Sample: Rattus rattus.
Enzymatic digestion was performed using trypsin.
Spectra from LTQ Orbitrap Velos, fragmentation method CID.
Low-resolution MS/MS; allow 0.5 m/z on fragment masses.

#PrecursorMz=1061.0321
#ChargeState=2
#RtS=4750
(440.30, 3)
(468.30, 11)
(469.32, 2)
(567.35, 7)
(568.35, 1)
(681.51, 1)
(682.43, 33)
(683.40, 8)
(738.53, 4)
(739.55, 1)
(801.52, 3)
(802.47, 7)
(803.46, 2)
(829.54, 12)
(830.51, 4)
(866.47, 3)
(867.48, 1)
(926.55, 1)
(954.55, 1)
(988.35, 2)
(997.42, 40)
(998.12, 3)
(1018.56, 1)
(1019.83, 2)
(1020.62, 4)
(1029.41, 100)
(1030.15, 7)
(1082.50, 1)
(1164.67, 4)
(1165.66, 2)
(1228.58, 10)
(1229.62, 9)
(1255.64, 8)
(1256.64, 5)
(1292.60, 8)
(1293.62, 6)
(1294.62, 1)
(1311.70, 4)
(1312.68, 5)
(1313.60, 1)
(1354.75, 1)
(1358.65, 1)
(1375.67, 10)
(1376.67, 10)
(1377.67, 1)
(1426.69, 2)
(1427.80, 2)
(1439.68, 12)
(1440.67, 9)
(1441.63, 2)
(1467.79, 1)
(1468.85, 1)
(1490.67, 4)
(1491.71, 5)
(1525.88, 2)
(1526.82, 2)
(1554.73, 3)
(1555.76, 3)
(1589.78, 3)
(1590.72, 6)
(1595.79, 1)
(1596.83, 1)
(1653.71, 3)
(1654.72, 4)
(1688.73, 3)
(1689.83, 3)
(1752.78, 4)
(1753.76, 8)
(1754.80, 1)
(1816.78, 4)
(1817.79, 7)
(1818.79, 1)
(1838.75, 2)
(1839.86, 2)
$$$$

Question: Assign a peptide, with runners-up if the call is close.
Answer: [iTRAQ8plex]-YVDFPITDVLQM[Oxidation]M[Oxidation]GR (confidence 0.99)

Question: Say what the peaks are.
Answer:
ion	m/z
a1	440.30
b1	468.30
b1 isotope	469.32
b2	567.35
b2 isotope	568.35
b3	682.43
b3 isotope	683.40
a4	801.52
b4	829.54
b4 isotope	830.51
y7	866.47
y7 isotope	867.48
b8	1255.64
b8 isotope	1256.64
y11	1292.60
y11 isotope	1293.62
b9	1354.75
y12	1439.68
y12 isotope	1440.67
b10	1467.79
b10 isotope	1468.85
y13	1554.73
y13 isotope	1555.76
y14	1653.71
y14 isotope	1654.72

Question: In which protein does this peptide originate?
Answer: Activating signal cointegrator 1 complex subunit 3 (Ascc3, F1LPQ2, Rattus norvegicus), residues 1675 to 1689.

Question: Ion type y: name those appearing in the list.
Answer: y7, y11, y12, y13 and y14.

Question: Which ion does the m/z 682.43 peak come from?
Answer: The annotation at m/z 682.43 is b3, which stands for the first 3 residues (YVD), charge 1+.